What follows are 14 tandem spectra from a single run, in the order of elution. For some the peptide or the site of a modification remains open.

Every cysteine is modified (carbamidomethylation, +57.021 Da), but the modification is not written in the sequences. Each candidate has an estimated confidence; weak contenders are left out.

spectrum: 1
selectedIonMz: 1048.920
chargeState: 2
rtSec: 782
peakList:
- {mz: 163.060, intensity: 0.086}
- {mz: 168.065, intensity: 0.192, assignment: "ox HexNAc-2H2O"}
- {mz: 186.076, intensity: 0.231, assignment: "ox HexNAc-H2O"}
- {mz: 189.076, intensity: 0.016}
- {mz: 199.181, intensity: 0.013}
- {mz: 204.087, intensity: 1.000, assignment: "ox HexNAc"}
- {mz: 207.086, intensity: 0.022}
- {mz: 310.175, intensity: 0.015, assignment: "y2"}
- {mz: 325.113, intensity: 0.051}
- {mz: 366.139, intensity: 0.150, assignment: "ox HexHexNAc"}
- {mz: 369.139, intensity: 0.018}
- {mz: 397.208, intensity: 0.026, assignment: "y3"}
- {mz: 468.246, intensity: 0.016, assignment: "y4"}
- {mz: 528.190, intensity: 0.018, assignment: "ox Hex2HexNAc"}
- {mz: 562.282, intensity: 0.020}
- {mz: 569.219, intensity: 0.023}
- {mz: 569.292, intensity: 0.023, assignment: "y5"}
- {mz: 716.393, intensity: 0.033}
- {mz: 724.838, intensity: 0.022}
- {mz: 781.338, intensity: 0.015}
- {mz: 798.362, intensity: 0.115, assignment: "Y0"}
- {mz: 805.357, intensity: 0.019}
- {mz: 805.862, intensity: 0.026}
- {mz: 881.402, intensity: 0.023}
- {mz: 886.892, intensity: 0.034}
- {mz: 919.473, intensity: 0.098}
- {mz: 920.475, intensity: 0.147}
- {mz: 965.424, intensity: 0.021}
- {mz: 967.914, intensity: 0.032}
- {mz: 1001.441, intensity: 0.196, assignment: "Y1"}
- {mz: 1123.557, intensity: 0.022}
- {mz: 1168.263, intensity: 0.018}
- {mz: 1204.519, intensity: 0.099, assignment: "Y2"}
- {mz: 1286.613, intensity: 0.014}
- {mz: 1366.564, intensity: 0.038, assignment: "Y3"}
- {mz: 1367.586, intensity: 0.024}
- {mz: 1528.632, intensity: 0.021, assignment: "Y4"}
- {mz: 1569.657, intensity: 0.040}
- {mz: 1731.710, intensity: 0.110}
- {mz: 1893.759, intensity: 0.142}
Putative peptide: N[Glycan:HexNAc4Hex3]DTASYK (90%)
Modified residues: an N-glycan of composition HexNAc4Hex3 on N1; Cleavages seen: 4 of 6

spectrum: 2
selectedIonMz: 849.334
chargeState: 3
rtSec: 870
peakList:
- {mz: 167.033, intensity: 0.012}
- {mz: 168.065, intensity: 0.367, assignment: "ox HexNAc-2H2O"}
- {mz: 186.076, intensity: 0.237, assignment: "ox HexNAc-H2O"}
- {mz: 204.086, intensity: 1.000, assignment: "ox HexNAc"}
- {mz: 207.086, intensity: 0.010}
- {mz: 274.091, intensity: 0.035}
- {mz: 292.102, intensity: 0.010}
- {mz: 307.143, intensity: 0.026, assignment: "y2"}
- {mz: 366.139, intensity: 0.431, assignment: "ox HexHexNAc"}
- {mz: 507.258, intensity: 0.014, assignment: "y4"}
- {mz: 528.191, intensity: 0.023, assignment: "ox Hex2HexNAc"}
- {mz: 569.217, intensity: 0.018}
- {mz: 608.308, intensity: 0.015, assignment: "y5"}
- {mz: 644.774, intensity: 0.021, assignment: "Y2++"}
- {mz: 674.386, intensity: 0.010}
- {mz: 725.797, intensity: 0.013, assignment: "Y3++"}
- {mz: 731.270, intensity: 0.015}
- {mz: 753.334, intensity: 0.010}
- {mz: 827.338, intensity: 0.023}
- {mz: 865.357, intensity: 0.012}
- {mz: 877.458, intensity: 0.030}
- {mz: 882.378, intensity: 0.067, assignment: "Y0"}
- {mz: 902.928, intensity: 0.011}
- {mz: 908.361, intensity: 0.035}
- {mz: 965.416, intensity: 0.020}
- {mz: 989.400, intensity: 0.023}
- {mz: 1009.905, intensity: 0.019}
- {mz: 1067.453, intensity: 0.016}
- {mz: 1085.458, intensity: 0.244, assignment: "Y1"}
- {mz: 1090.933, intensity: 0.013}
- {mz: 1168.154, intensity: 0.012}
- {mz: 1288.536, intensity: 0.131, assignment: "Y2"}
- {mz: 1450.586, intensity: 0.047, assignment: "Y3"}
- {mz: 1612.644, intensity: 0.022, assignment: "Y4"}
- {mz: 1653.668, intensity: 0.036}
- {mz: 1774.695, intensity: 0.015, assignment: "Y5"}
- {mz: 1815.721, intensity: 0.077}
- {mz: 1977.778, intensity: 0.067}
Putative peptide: CNTSLCK carrying about 1664 Da of N-glycan of unsettled composition (90%)

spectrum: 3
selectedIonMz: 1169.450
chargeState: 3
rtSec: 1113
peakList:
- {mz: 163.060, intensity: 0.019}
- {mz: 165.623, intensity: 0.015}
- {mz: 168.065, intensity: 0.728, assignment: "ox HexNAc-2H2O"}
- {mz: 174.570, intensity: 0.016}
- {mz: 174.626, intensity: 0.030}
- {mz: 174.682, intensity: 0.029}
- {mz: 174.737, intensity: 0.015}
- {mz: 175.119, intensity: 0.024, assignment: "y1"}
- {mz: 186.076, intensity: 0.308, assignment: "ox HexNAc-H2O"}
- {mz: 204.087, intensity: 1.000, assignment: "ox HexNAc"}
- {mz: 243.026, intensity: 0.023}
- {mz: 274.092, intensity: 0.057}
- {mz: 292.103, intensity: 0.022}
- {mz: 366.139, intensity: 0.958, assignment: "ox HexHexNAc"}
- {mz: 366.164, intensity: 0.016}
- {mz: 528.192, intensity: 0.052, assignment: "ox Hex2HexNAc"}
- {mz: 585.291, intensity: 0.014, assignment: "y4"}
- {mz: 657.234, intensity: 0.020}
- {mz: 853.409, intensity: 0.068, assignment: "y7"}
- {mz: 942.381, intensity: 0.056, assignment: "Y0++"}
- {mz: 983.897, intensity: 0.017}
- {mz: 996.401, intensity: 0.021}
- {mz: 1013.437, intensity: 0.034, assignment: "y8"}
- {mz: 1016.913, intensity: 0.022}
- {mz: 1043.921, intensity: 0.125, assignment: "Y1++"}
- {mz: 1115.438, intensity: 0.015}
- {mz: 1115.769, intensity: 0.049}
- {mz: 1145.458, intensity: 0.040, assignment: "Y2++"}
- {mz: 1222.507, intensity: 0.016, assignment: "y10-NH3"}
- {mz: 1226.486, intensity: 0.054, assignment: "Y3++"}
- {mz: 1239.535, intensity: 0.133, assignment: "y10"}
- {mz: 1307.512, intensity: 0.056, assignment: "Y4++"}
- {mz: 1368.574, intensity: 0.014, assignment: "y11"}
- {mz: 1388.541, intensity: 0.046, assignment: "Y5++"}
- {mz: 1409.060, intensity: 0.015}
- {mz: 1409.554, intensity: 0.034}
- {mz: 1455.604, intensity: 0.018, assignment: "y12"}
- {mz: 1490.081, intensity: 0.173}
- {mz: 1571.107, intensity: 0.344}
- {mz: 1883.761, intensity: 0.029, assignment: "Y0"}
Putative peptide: GPNCSEPECPGNCHLR carrying about 1623 Da of N-glycan of unsettled composition (90%)

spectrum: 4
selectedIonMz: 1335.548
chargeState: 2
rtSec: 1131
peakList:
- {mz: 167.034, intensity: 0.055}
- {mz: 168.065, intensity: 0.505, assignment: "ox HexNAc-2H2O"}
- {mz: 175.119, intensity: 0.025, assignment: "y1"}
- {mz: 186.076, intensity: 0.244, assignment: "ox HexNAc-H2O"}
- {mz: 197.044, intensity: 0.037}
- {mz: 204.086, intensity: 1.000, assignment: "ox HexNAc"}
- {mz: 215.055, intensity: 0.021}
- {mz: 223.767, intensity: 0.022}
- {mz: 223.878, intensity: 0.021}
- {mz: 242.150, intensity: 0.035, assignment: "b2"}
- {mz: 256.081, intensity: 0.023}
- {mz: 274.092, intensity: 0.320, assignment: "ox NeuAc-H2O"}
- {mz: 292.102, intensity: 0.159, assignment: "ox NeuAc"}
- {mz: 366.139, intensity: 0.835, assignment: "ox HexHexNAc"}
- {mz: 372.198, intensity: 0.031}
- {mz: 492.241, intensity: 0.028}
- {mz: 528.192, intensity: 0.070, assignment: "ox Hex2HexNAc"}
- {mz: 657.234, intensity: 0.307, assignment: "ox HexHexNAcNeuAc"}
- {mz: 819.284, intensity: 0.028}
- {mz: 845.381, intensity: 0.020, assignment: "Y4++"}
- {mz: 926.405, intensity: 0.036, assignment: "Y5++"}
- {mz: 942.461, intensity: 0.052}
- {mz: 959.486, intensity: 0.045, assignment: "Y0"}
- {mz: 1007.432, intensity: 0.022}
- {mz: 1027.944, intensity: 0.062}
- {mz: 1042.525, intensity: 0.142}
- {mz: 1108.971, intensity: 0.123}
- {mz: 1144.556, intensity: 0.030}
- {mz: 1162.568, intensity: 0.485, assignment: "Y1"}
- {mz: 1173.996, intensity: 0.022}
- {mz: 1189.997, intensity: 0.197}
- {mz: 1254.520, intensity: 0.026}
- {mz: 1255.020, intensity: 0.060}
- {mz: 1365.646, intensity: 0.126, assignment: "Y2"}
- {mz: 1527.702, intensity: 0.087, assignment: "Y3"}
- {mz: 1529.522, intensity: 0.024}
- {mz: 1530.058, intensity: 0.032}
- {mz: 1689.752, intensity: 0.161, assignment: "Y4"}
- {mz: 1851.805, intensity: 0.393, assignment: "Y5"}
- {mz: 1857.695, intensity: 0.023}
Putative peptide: LQLSNDN[Glycan:HexNAc3Hex5NeuAc1]R (90%)
Modified residues: an N-glycan of composition HexNAc3Hex5NeuAc1 on N7; Cleavages seen: 2 of 7

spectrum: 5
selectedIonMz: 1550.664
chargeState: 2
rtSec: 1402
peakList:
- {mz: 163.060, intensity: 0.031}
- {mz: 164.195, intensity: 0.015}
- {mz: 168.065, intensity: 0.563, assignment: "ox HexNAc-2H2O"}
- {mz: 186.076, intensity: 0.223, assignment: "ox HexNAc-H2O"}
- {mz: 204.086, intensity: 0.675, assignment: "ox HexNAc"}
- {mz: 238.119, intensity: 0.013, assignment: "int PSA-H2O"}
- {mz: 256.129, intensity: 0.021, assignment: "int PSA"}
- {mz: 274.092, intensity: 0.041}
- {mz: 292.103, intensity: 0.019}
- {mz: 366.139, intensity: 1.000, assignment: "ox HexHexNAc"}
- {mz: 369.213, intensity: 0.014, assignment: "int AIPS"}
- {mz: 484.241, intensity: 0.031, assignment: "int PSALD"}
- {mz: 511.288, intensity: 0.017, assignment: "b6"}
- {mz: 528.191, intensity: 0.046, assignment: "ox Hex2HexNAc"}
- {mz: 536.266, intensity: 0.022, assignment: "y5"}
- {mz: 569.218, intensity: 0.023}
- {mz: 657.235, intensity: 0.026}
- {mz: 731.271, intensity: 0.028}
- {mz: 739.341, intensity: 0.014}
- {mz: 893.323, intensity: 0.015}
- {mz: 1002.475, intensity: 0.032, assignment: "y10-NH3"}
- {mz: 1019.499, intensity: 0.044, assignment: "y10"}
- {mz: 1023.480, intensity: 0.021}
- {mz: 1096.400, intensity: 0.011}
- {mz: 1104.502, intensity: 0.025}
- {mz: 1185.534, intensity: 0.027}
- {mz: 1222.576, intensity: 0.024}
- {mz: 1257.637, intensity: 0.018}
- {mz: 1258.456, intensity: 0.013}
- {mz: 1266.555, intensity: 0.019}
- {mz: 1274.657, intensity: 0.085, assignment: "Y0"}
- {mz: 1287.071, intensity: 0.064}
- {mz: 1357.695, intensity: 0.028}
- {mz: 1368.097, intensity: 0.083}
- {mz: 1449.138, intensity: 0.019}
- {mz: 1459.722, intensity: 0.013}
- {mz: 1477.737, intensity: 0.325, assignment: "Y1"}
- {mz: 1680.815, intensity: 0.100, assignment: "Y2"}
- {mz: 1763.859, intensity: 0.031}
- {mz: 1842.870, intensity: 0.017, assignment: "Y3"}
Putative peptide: AAIPSALDTNSSK, glycosylated (about 1826 Da of glycan, composition uncertain) (90%)

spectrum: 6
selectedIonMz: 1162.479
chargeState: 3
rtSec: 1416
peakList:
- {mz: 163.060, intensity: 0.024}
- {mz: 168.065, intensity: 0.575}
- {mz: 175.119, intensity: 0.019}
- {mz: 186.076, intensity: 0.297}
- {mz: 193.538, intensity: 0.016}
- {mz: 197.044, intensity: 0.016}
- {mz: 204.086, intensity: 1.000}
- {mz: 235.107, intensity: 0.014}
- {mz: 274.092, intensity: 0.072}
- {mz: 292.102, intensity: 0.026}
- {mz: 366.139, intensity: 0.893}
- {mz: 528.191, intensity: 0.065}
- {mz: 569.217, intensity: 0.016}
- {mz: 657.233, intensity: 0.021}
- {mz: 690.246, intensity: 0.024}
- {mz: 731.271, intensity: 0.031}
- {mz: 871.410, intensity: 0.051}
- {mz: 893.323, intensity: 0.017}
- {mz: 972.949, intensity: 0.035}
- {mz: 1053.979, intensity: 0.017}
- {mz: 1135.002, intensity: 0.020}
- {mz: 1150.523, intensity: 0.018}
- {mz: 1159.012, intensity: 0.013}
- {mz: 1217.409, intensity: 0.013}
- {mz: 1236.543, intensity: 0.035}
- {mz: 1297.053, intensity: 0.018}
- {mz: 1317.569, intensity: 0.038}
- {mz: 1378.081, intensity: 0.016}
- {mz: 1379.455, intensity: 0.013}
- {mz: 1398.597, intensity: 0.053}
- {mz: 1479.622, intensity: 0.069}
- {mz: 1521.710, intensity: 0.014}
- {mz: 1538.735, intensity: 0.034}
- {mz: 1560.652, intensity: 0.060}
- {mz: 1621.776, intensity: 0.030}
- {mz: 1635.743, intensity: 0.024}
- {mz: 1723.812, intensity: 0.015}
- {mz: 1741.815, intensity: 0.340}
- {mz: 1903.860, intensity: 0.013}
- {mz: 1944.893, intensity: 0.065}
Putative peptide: not identified

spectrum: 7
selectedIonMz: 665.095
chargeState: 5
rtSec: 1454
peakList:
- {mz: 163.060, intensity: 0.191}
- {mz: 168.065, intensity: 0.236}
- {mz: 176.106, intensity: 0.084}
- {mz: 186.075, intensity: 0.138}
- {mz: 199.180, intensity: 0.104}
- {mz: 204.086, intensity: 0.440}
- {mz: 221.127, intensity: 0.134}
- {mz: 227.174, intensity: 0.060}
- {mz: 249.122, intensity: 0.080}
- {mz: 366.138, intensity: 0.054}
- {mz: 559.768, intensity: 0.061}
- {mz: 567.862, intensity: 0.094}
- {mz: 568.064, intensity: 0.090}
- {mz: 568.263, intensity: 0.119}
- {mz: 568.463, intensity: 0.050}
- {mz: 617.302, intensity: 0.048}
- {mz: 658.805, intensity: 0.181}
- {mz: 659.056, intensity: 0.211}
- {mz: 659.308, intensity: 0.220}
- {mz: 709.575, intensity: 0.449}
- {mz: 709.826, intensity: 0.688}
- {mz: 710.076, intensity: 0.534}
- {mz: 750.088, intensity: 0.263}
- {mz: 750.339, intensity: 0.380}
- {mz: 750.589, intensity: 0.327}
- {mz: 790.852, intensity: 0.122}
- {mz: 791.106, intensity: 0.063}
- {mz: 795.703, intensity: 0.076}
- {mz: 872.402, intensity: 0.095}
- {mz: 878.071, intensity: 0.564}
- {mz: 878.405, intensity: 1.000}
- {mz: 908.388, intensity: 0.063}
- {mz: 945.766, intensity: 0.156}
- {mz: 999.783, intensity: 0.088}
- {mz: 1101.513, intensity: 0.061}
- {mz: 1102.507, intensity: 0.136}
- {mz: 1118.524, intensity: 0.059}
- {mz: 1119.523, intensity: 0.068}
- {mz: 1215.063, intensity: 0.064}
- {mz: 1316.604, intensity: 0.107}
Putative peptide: unknown

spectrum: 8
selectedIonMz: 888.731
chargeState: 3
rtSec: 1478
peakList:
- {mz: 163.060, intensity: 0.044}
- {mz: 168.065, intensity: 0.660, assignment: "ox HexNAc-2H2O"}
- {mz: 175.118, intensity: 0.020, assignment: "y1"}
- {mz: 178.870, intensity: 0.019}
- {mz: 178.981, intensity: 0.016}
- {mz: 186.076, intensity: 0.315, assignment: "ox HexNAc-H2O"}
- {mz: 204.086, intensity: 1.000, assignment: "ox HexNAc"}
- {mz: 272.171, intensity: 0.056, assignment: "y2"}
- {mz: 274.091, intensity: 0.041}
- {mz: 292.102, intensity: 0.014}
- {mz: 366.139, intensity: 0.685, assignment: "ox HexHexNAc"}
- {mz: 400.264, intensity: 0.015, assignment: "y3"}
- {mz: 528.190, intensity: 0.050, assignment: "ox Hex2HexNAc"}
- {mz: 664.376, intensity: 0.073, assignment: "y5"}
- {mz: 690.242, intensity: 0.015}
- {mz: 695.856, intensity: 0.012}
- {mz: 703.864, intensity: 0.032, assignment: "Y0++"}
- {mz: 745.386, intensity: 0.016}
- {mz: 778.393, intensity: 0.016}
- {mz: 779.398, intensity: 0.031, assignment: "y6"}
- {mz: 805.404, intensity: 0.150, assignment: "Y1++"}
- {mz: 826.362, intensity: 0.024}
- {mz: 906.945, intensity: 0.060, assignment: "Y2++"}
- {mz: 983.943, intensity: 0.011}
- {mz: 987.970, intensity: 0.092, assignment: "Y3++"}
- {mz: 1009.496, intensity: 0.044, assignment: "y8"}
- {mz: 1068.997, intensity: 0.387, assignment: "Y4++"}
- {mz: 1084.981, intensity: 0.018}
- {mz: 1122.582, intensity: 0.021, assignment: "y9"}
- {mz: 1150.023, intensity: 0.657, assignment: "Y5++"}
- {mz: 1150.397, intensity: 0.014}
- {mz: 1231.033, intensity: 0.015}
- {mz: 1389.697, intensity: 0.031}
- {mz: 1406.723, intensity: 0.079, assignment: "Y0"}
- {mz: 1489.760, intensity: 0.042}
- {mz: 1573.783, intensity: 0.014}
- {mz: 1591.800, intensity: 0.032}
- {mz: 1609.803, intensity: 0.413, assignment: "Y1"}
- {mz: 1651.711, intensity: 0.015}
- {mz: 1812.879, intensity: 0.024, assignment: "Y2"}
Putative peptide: GLNLTEDTYKPR carrying about 1257 Da of N-glycan of unsettled composition (90%)

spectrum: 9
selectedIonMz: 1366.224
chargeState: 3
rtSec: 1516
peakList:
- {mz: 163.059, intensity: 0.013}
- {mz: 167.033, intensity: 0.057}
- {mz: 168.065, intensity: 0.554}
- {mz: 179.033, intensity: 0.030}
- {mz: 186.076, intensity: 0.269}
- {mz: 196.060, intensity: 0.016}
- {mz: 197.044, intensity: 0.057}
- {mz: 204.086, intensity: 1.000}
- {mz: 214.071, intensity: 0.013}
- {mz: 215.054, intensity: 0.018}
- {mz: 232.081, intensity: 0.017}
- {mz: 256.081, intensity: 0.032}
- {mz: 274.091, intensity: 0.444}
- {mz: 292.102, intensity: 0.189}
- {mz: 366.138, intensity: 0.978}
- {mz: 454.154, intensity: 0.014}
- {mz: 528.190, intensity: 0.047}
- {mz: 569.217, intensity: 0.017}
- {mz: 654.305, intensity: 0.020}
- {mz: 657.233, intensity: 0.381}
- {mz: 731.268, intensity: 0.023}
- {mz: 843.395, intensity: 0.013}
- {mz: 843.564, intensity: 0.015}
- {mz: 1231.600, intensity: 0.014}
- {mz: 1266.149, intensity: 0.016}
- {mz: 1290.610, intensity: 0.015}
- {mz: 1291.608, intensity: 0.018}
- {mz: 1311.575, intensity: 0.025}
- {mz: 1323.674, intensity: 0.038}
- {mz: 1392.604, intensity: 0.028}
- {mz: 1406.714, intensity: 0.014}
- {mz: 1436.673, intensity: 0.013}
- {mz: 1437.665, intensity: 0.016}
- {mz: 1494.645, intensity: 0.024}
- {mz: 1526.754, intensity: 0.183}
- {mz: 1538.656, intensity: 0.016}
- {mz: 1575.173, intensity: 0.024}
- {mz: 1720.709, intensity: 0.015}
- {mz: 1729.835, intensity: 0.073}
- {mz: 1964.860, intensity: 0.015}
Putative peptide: no reliable match

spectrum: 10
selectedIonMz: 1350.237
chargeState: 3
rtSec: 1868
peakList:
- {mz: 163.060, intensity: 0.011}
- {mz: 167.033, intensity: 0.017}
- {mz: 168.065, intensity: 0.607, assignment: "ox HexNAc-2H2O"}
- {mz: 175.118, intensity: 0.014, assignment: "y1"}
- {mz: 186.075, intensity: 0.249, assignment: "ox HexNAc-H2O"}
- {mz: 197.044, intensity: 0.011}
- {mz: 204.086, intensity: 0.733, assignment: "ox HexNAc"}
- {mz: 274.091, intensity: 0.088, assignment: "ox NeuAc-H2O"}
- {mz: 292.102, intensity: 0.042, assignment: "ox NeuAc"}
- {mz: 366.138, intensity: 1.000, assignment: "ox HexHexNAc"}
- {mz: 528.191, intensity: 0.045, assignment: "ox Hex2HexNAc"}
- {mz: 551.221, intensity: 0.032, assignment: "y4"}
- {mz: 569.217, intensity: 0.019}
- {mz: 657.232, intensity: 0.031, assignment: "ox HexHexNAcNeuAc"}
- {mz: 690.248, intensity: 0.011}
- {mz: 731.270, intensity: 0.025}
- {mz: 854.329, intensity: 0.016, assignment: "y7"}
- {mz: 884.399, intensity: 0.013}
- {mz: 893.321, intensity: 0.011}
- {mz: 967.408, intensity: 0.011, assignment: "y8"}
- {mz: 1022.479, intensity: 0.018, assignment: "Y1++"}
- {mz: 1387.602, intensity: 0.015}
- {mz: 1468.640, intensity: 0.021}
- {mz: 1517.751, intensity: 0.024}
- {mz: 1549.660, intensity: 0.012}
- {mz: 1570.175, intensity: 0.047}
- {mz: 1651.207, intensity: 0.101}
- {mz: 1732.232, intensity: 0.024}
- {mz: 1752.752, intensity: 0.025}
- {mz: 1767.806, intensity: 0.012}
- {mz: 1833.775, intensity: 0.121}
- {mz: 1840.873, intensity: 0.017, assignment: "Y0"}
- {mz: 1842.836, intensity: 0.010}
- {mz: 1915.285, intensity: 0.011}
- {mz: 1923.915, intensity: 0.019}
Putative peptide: YLPVNSSLLTSDCSER, glycosylated (about 2206 Da of glycan, composition uncertain), taking the precursor as the M+2 isotope peak (90%)

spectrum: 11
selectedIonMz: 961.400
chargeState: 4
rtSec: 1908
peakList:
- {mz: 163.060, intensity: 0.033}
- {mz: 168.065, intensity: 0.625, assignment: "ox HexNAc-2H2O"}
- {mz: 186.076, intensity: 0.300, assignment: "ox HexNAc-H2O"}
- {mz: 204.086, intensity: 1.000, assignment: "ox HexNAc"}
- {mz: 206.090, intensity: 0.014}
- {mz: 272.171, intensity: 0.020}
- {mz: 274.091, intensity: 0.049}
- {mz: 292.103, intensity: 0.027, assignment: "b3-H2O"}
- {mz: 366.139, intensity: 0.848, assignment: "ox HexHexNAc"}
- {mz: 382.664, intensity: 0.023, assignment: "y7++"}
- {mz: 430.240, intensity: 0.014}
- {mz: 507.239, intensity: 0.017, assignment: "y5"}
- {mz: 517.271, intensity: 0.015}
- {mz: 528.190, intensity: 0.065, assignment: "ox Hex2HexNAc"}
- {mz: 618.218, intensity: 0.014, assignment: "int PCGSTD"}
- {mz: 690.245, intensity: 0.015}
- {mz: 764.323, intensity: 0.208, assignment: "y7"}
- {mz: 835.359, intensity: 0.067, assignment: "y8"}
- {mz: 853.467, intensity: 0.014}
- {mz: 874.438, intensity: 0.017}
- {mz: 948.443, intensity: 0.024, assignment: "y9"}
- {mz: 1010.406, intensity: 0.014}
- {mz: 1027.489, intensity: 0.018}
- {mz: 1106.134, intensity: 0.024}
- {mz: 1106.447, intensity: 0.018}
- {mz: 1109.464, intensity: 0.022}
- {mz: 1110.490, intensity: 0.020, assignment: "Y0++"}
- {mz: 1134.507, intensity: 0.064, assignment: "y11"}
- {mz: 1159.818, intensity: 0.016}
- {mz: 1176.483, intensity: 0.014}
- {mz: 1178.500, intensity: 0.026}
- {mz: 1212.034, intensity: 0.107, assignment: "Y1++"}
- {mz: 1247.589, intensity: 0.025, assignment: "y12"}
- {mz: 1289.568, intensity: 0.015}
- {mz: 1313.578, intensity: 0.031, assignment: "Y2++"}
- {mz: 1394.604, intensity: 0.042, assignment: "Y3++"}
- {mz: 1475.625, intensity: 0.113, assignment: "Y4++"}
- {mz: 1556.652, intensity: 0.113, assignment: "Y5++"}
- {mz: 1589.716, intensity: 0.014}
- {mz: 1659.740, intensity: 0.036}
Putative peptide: GDHNDSYALLGELAPCGSTDK carrying about 1623 Da of N-glycan of unsettled composition (90%)

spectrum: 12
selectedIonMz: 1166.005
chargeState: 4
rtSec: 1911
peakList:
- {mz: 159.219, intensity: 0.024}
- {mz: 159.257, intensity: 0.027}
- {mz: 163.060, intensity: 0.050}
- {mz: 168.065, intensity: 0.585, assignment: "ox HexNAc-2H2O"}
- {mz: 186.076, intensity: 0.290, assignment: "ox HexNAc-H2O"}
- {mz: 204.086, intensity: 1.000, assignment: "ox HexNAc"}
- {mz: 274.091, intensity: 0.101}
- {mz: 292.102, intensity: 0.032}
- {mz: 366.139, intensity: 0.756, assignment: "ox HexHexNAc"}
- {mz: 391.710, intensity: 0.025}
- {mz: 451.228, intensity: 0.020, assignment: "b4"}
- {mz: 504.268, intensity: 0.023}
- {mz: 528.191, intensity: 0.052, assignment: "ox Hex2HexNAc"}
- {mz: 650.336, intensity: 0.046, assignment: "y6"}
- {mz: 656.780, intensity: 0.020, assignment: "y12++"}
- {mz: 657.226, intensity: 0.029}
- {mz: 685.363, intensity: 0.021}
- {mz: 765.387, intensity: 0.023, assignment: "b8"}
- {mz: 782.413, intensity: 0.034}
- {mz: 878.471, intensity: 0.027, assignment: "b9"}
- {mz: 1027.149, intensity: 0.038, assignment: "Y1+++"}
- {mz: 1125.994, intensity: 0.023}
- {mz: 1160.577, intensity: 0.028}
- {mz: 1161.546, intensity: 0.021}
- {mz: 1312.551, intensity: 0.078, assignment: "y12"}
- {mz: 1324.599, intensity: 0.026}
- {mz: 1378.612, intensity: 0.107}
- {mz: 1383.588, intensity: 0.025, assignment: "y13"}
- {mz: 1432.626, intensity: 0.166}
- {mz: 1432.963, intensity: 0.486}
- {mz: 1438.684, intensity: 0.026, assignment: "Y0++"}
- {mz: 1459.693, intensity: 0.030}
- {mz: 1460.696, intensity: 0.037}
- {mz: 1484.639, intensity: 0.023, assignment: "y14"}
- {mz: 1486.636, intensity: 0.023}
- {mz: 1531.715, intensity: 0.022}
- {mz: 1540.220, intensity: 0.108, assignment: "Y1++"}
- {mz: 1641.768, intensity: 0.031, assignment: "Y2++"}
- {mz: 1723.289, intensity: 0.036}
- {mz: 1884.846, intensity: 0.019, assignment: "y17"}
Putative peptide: AEIHGGSLINLTWTAPGDDYDHGTAHK, glycosylated (about 1785 Da of glycan, composition uncertain) (90%)

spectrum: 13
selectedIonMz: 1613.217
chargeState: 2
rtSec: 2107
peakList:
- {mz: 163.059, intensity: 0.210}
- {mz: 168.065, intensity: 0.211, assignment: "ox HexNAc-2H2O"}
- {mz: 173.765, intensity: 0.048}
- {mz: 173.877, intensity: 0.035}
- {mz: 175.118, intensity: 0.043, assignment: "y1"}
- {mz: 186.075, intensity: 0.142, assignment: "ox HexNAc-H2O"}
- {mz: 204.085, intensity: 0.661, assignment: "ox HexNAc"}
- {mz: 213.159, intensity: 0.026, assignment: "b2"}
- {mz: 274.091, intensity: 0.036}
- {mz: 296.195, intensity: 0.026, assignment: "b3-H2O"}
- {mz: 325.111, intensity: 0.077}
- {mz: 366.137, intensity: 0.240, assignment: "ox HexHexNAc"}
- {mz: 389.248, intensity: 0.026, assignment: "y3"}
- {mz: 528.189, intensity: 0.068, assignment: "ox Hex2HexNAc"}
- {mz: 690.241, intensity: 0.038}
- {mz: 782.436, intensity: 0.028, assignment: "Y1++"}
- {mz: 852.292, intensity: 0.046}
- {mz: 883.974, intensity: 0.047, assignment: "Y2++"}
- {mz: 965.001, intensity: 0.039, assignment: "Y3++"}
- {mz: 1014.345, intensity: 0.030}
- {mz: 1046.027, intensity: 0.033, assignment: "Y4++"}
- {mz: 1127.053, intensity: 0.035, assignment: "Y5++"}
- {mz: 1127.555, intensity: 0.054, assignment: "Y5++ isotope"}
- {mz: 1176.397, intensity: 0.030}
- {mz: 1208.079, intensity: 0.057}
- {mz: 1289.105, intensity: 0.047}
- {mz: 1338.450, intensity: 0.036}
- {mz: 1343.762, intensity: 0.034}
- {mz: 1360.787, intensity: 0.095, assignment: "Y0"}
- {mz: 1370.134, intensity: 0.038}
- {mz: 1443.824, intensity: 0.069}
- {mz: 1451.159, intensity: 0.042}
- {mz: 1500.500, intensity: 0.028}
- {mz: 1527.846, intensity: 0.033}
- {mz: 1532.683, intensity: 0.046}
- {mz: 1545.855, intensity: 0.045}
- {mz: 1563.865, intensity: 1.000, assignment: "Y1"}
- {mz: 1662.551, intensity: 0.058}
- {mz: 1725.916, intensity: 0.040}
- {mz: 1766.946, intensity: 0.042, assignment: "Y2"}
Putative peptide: VITVQVANFTLR with an N-glycan of about 1865 Da, composition not settled (90%)

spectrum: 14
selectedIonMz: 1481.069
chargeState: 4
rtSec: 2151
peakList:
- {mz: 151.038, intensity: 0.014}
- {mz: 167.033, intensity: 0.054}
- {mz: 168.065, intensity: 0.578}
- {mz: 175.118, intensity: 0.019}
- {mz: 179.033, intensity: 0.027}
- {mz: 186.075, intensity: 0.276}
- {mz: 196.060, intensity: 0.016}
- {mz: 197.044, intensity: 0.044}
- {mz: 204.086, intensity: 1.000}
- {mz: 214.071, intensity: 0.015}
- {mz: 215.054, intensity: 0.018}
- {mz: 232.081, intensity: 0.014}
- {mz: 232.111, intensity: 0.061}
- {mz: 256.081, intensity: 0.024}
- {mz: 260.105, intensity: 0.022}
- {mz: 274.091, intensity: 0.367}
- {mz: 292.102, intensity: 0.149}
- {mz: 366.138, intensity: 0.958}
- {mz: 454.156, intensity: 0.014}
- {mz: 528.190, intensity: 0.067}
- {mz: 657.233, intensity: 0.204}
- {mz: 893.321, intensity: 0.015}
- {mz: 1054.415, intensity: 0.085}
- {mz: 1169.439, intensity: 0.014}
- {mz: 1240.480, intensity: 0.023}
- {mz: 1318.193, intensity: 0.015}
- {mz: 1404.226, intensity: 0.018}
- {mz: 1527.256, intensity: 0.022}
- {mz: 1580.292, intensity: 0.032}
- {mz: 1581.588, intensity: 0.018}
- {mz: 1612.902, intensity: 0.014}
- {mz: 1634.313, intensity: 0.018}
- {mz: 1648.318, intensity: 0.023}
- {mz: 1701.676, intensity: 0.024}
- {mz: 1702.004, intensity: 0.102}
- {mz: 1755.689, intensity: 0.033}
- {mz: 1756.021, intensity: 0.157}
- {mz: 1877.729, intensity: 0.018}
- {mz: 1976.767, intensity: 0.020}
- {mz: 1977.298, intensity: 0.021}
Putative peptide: unknown

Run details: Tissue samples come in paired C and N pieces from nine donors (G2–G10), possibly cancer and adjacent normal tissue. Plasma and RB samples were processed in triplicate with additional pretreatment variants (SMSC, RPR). The proteins had been digested by trypsin. Note that fragmentation was by HCD.